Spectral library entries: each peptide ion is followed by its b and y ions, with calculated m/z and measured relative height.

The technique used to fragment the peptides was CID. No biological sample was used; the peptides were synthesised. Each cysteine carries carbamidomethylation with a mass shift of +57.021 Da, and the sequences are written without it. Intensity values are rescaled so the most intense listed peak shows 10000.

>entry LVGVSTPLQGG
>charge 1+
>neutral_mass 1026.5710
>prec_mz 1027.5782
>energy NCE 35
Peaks
369.250 <158> (b4),
374.203 <76> (y4),
456.282 <32> (b5),
471.256 <10000> (y5),
557.329 <587> (b6),
572.304 <1475> (y6),
654.382 <49> (b7),
659.336 <914> (y7),
758.404 <240> (y8),
767.466 <523> (b8),
815.426 <2349> (y9),
895.525 <2673> (b9),
914.494 <73> (y10),
952.546 <759> (b10)

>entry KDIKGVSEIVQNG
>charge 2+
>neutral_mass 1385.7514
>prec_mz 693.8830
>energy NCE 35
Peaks
244.129 <974> (b2),
318.141 <1672> (y3),
321.203 <44> (b6++),
357.213 <1131> (b3),
417.209 <1133> (y4),
429.240 <828> (b8++),
485.308 <2991> (b4),
530.293 <1005> (y5),
535.316 <1061> (b10++),
542.330 <577> (b5),
572.322 <1167> (y11++),
599.346 <6089> (b11++),
629.836 <784> (y12++),
641.398 <6279> (b6),
656.367 <5522> (b12++),
659.336 <692> (y6),
728.430 <1237> (b7),
746.368 <1765> (y7),
845.436 <205> (y8),
857.473 <2460> (b8),
902.458 <1127> (y9),
970.557 <6597> (b9),
1030.553 <1050> (y10),
1069.625 <10000> (b10),
1143.637 <2659> (y11),
1197.684 <2159> (b11),
1258.664 <1246> (y12)

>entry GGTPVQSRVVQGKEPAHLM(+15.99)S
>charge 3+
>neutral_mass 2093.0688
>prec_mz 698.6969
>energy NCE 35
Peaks
216.098 <103> (b3),
252.118 <24> (y4++),
253.085 <211> (y2),
313.151 <23> (b4),
336.163 <10> (y6++),
366.169 <399> (y3),
392.209 <57> (b8++),
400.684 <27> (y7++),
412.219 <119> (b5),
441.743 <87> (b9++),
464.731 <148> (y8++),
491.277 <151> (b10++),
493.242 <222> (y9++),
503.228 <316> (y4),
540.278 <347> (b6),
555.307 <182> (b11++),
557.271 <265> (y10++),
574.265 <78> (y5),
583.817 <133> (b12++),
606.806 <331> (y11++),
627.310 <10000> (b7),
647.865 <253> (b13++),
656.340 <196> (y12++),
671.318 <2878> (y6),
712.386 <918> (b14++),
734.390 <336> (y13++),
777.906 <869> (y14++),
783.411 <342> (b8),
796.431 <372> (b16++),
800.361 <870> (y7),
841.936 <1738> (y15++),
864.961 <2395> (b17++),
882.479 <484> (b9),
891.470 <615> (y16++),
921.503 <2476> (b18++),
928.456 <221> (y8),
939.996 <5000> (y17++),
981.548 <519> (b10),
985.477 <797> (y9),
990.520 <73> (y18++),
1019.031 <19> (y19++),
1109.606 <382> (b11),
1113.536 <238> (y10),
1166.628 <127> (b12),
1212.604 <80> (y11),
1294.723 <37> (b13),
1311.673 <5> (y12),
1423.765 <5> (b14)

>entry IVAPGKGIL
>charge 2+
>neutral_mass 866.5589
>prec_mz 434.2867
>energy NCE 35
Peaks
132.102 <135> (y1),
213.160 <4866> (b2),
244.166 <1> (y5++),
245.186 <20> (y2),
283.687 <48> (b6++),
284.197 <2350> (b3),
292.692 <187> (y6++),
302.207 <17> (y3),
312.197 <9> (b7++),
328.211 <1377> (y7++),
368.739 <249> (b8++),
377.745 <141> (y8++),
381.250 <52> (b4),
438.271 <2> (b5),
487.324 <198> (y5),
566.366 <91> (b6),
584.377 <4409> (y6),
623.388 <32> (b7),
655.414 <10000> (y7),
736.472 <661> (b8),
754.482 <257> (y8)

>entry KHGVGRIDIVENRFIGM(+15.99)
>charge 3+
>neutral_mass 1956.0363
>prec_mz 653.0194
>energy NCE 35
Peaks
223.075 <245> (y2),
240.140 <62> (b5++),
266.161 <277> (b2),
318.190 <14> (b6++),
320.168 <37> (y5++),
323.183 <35> (b3),
336.159 <65> (y3),
377.189 <41> (y6++),
422.251 <73> (b4),
432.246 <709> (b8++),
441.711 <87> (y7++),
479.272 <67> (b5),
483.227 <99> (y4),
488.788 <384> (b9++),
491.245 <81> (y8++),
538.322 <2140> (b10++),
547.787 <79> (y9++),
602.844 <267> (b11++),
635.374 <1365> (b6),
639.328 <147> (y5),
659.865 <42> (b12++),
739.893 <82> (y12++),
748.458 <63> (b7),
753.371 <659> (y6),
768.404 <2617> (y13++),
811.450 <265> (b14++),
817.938 <832> (y14++),
846.448 <10000> (y15++),
863.485 <61> (b8),
867.992 <1262> (b15++),
882.414 <1234> (y7),
896.502 <674> (b16++),
914.978 <7891> (y16++),
976.569 <90> (b9),
981.482 <282> (y8),
1075.637 <47> (b10),
1094.566 <751> (y9),
1204.680 <9> (b11),
1209.593 <22> (y10),
1318.723 <4> (b12),
1322.677 <18> (y11)